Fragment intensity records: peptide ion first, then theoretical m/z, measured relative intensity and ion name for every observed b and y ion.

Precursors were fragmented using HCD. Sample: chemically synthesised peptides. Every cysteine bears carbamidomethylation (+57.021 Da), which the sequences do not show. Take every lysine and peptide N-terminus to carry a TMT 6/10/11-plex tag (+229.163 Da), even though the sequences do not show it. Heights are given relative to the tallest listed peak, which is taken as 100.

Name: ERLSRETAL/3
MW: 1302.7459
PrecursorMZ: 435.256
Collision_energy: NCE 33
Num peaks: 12
132.102 100 y1
203.139 26 y2
258.161 48 b2++
358.219 6 b4++
359.213 29 b1
473.277 19 y8++
500.790 3 b6++
551.314 6 b7++
586.833 3 b8++
589.330 10 y5
676.362 13 y6
789.446 10 y7

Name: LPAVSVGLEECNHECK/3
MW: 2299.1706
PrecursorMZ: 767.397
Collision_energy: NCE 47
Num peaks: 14
343.254 100 b1
376.276 37 y1
401.708 6 y4++
440.307 10 b2
511.344 43 b3
536.306 47 y2
610.413 29 b4
665.349 25 y3
697.445 28 b5
796.513 5 b6
802.408 7 y4
853.534 15 b7
916.451 2 y5
966.619 1 b8

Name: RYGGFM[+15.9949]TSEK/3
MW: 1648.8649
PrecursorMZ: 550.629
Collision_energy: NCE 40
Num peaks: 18
193.639 9 b1++
296.679 2 y3++
303.682 3 b3++
332.192 13 b4++
347.203 1 y4++
376.276 60 y1
386.271 7 b1
405.727 16 b5++
479.244 5 b6++
505.318 48 y2
549.335 1 b2
551.276 18 y8++
592.350 100 y3
637.805 1 b9++
663.378 9 b4
693.398 46 y4
810.446 16 b5
957.481 1 b6

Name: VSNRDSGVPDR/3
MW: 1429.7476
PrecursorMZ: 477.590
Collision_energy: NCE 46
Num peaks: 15
175.119 100 y1
290.146 6 y2
329.239 17 b1
343.711 3 b4++
387.199 27 y3
401.224 6 b5++
416.271 11 b2
444.740 2 b6++
473.251 15 b7++
530.314 9 b3
543.289 8 y5
630.321 18 y6
745.348 7 y7
945.495 2 b7
1102.524 2 y10

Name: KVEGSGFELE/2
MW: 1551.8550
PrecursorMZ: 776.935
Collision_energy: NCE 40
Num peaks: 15
148.060 25 y1
261.145 17 y2
480.300 33 b5++
508.811 100 b6++
582.345 58 b7++
587.428 26 b1
646.866 60 b8++
686.497 7 b2
703.408 4 b9++
815.539 8 b3
872.561 5 b4
959.593 5 b5
1016.614 16 b6
1163.682 6 b7
1292.725 3 b8

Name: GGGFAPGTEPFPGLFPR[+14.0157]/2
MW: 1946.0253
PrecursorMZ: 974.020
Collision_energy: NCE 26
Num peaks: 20
189.135 3 y1
286.187 9 y2
287.192 8 b1
344.213 6 b2
401.235 7 b3
433.256 5 y3
548.303 32 b4
619.340 100 b5
664.854 3 y12++
700.414 10 y6
716.393 2 b6
773.414 4 b7
874.462 7 b8
944.535 28 y8
1003.505 31 b9
1073.578 4 y9
1247.626 5 b11
1328.700 22 y12
1399.737 3 y13
1661.853 4 b15

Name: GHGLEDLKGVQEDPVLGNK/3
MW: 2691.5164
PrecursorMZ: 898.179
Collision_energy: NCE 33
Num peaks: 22
287.192 7 b1
376.276 11 y1
424.251 11 b2
481.272 4 b3
490.319 4 y2
547.340 21 y3
654.887 14 b8++
660.424 14 y4
683.398 11 b9++
723.399 4 b5
732.932 14 b10++
796.962 11 b11++
838.426 21 b6
856.545 71 y6
861.483 14 b12++
871.514 4 y12++
918.996 100 b13++
928.056 21 y13++
971.572 7 y7
1017.057 7 b15++
1100.615 4 y8
1135.144 4 y17++